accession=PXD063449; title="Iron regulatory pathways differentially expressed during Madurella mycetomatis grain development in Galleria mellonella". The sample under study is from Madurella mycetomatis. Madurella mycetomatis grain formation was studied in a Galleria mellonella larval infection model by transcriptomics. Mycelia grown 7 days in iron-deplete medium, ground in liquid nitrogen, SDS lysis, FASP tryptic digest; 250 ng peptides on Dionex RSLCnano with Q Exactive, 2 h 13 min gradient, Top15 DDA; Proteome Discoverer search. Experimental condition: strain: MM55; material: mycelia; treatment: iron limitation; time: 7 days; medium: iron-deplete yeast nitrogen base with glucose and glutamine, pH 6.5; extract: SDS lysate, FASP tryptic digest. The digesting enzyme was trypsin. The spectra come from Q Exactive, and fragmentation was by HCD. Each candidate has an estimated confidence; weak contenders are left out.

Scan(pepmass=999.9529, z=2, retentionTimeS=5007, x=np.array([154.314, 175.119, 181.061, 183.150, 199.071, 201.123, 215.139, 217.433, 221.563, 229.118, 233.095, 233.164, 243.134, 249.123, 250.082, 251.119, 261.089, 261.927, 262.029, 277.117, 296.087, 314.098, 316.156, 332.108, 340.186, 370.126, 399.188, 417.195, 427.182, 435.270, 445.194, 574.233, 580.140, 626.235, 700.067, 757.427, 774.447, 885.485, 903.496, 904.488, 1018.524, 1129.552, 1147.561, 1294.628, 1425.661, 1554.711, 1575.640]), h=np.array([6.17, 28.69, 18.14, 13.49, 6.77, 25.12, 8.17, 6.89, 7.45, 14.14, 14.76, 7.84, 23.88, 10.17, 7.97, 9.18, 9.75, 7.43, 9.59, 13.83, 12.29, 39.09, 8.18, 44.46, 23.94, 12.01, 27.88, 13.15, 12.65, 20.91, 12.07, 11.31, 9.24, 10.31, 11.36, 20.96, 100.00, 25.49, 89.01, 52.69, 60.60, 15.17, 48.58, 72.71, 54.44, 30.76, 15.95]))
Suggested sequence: ESDIEMFEDEPIEFIR (0.99)
Mods: none
Chemical formula: C88H131N19O32S
Calculated mass: 1997.8928 Da
Precursor mass error: -0.8 ppm
Bond coverage: 10 of 15
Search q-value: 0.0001
From protein: Importin alpha re-exporter (MMYC01_202477, A0A175WC40)
Residues: 331-346
Organism: Madurella mycetomatis
Annotation: 175.119 (y1) | 435.270 (y3) | 774.447 (y6) | 903.496 (y7) | 1018.524 (y8) | 1147.561 (y9) | 1294.628 (y10) | 1425.661 (y11) | 1554.711 (y12) | 332.108 (b3) | 445.194 (b4) | 574.233 (b5) | 757.427 (y6-NH3) | 885.485 (y7-H2O) | 1129.552 (y9-H2O) | 199.071 (b2-H2O) | 314.098 (b3-H2O) | 427.182 (b4-H2O) | 417.195 (a4) | 201.123 (int(DI-CO)) | 215.139 (int(IE-CO)) | 229.118 (int(DI)) | 233.095 (int(EM-CO)) | 243.134 (int(IE)) | 249.123 (int(FE-CO)) | 261.089 (int(EM)) | 277.117 (int(FE)) | 340.186 (int(EPI))